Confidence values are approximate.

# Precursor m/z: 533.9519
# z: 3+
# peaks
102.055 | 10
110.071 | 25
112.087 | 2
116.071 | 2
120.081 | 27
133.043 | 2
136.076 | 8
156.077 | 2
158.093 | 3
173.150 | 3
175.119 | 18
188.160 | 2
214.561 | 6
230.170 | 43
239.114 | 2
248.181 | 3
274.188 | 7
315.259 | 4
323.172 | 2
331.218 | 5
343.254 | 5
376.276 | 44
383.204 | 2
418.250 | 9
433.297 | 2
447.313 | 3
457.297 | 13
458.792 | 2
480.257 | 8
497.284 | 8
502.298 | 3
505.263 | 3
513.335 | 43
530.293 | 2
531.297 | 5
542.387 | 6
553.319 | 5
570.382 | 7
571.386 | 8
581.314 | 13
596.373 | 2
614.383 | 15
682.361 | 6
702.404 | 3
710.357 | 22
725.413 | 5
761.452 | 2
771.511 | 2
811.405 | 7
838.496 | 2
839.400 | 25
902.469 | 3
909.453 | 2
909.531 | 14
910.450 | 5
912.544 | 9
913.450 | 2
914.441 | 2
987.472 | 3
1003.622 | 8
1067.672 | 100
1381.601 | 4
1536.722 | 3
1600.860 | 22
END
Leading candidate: (+229.16)-TSYEEFTHK(+229.16)
ID confidence: 99%
Modifications: a TMT 6/10/11-plex tag on the N-terminus and a TMT 6/10/11-plex tag on K9 | Formula: C67[13C]8H112N14[15N]2O22 | Backbone bonds with an ion: 8 of 8 | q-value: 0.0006 | Protein match: Pre-mRNA-processing-splicing factor 8 (PRPF8, Q6P2Q9) | Species: Homo sapiens
Peak labels: imm(E) 102.06 | imm(H) 110.07 | imm(F) 120.08 | imm(Y) 136.08 | whole tag 230.17 | b1+ 331.22 | y1+ 376.28 | b2+ 418.25 | y2+ 513.34 | a3+ 553.32 | b3+ 581.31 | y3-H2O+ 596.37 | y3+ 614.38 | a4+ 682.36 | b4+ 710.36 | y4+ 761.45 | a5+ 811.41 | b5+ 839.40

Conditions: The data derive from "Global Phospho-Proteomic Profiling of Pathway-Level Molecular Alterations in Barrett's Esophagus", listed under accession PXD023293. Sample organism: Homo sapiens. Conditions of this sample: material: esophageal biopsy; multiplexed: Barrett's esophagus, paired adjacent normal and non-Barrett's control biopsies. Proteins were proteolysed with trypsin. Instrument used: Q Exactive HF-X. Fragment peaks have been charge-reduced to 1+ wherever their charge could be determined.